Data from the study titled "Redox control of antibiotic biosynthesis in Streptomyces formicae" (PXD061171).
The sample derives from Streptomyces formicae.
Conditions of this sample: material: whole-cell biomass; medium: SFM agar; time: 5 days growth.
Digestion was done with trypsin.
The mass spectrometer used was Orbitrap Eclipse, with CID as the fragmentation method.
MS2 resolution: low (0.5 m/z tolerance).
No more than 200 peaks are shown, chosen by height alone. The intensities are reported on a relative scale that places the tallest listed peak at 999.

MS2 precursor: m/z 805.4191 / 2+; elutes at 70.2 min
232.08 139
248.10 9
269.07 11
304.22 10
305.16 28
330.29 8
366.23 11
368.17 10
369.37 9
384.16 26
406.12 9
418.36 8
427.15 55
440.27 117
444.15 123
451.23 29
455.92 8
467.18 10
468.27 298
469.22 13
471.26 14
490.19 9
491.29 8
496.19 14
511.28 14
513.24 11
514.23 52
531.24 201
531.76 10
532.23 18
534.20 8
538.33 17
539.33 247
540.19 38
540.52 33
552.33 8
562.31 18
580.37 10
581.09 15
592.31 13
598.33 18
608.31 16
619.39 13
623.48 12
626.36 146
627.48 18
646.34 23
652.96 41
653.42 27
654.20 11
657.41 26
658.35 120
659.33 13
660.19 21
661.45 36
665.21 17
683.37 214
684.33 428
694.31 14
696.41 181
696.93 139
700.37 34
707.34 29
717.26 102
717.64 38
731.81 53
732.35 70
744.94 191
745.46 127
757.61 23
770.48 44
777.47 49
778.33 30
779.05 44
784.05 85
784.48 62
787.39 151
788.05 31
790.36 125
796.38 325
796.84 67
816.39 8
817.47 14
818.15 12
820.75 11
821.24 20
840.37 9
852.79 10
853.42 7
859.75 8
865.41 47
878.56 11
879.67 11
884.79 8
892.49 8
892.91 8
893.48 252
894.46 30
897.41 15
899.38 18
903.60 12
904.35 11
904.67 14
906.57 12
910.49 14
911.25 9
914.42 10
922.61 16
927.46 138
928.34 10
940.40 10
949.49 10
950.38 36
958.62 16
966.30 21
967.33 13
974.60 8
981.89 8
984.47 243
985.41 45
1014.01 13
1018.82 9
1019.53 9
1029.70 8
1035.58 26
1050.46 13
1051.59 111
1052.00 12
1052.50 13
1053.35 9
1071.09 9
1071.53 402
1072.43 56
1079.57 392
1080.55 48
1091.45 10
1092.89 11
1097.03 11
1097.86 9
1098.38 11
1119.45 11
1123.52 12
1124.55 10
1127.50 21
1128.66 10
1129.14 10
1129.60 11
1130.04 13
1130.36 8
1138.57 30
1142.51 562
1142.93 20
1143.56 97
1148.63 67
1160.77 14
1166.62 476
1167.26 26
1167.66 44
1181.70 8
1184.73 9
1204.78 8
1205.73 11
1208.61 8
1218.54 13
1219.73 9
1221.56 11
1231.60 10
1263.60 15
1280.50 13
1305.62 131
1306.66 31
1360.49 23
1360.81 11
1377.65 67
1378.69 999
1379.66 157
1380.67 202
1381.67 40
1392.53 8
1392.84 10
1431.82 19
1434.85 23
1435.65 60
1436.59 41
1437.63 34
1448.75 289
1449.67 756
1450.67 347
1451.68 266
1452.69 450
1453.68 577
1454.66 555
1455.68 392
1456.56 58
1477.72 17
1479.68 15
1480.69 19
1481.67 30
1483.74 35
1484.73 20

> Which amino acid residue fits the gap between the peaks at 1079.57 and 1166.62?
Gap 87.05: serine (S), residue mass 87.03.

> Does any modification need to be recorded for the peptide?
Yes. Modification entry: a TMTpro tag on the N-terminus.

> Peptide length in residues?
Number of residues: 12.

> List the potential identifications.
(tmtpro)-YASGPLWSPDGR
Reliability: almost certain, 99%

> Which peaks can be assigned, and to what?
232.08 is y2, 427.15 is y4-17, 440.27 is a1, 444.15 is y4, 468.27 is b1, 469.22 is b1 iso1, 514.23 is y5-17, 531.24 is y5, 539.33 is b2, 540.19 is b2 iso1, 626.36 is b3, 627.48 is b3 iso1, 683.37 is b4, 700.37 is y6-17, 717.26 is y6, 796.38 is p-18^2+, 893.48 is b6, 894.46 is b6 iso1, 927.46 is y8, 928.34 is y8 iso1, 984.47 is y9, 985.41 is y9 iso1, 1051.59 is a7, 1071.53 is y10, 1072.43 is y10 iso1, 1079.57 is b7, 1080.55 is b7 iso1, 1138.57 is a8, 1142.51 is y11, 1148.63 is b8-18, 1166.62 is b8, 1378.69 is b10, 1379.66 is b10 iso1, 1435.65 is b11, 1436.59 is b11 iso1

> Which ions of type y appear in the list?
y2, y4, y5, y6, y8, y9, y10 and y11.

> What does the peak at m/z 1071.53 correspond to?
Identity of m/z 1071.53: y10 - the last 10 residues (SGPLWSPDGR), charge 1+.

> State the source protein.
TolB protein (KY5_0227c, A0A291Q171), residues 553 to 564.